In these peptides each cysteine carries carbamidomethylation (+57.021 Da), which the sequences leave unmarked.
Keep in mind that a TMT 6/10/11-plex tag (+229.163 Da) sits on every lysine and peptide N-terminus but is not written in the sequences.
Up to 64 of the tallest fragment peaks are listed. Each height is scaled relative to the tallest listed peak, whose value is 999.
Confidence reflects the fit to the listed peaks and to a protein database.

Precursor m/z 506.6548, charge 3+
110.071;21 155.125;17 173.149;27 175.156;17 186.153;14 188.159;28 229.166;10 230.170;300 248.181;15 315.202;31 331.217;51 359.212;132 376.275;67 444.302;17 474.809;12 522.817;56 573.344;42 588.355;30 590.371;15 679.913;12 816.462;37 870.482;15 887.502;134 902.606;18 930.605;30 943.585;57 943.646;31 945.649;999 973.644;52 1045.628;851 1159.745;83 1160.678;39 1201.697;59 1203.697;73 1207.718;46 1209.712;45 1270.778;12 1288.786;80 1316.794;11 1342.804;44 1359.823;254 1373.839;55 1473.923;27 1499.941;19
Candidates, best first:
* ELTKDPK, probability 95%
Modified residues: only the fixed ones; Molecular formula: C60[13C]12H123N12[15N]3O19; Theoretical neutral mass: 1516.9433 Da; Error: -0.5 ppm; Cleavages seen: 5 of 6; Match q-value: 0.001; Protein match: Phosphopentomutase (deoB, P63925); Location: 182-188; Measured neutral mass: 1516.943 Da; Order taken from the database: L2-T3
Fragment assignments:
110.071;21(n/a) 155.125;17(n/a) 173.149;27(n/a) 175.156;17(n/a) 186.153;14(n/a) 188.159;28(n/a) 229.166;10(n/a) 230.170;300(cleaved tag) 248.181;15(n/a) 315.202;31(n/a) 331.217;51(a1) 359.212;132(b1) 376.275;67(y1) 444.302;17(a2) 474.809;12(n/a) 522.817;56(n/a) 573.344;42(b3) 588.355;30(y3) 590.371;15(n/a) 679.913;12(n/a) 816.462;37(n/a) 870.482;15(n/a) 887.502;134(n/a) 902.606;18(a4) 930.605;30(b4) 943.585;57(n/a) 943.646;31(n/a) 945.649;999(n/a) 973.644;52(n/a) 1045.628;851(b5) 1159.745;83(y6) 1160.678;39(n/a) 1201.697;59(n/a) 1203.697;73(n/a) 1207.718;46(n/a) 1209.712;45(n/a) 1270.778;12(n/a) 1288.786;80(n/a) 1316.794;11(n/a) 1342.804;44(n/a) 1359.823;254(n/a) 1373.839;55(n/a) 1473.923;27(n/a) 1499.941;19(n/a)

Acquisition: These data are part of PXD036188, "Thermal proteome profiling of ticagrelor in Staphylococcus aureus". Source species: Staphylococcus aureus. Experimental condition: tmt mix: ticagrelor doses and temperatures (2D thermal proteome profiling). Peptides were generated by digestion with trypsin. Note that the instrument was Q Exactive.